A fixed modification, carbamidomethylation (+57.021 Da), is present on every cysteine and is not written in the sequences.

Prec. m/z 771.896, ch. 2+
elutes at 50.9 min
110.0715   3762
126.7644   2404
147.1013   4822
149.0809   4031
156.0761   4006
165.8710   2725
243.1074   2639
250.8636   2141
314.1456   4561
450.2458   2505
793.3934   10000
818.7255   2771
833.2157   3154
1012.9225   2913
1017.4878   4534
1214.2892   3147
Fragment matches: 793.3934 y7+ | 1017.4878 y9+ +SH | 243.1074 b3+ +NAG | 314.1456 b4+ +A | 110.0715 imm(H)
Proposed sequence: NAGAIVSHPFGSVMR (probable)
Modified residues: none; Formula: C67H107N21O19S; Theoretical neutral mass: 1541.7773 Da; Bonds covered: 4 of 14; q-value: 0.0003; Stretches of unproven order: N1-G3, I5-V6, S7-H8, P9-R15

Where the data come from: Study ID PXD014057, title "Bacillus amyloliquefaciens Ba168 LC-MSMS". The sample was sourced from Bacillus amyloliquefaciens. Experimental condition: strain: Ba168 (CGMCC 6462); material: culture supernatant proteins; medium: inorganic nitrogen medium (glucose, ammonium sulfate); time: 72 h; extract: ammonium sulfate precipitate, tryptic digest. Protease for the digest: trypsin. Instrument used: Q Exactive.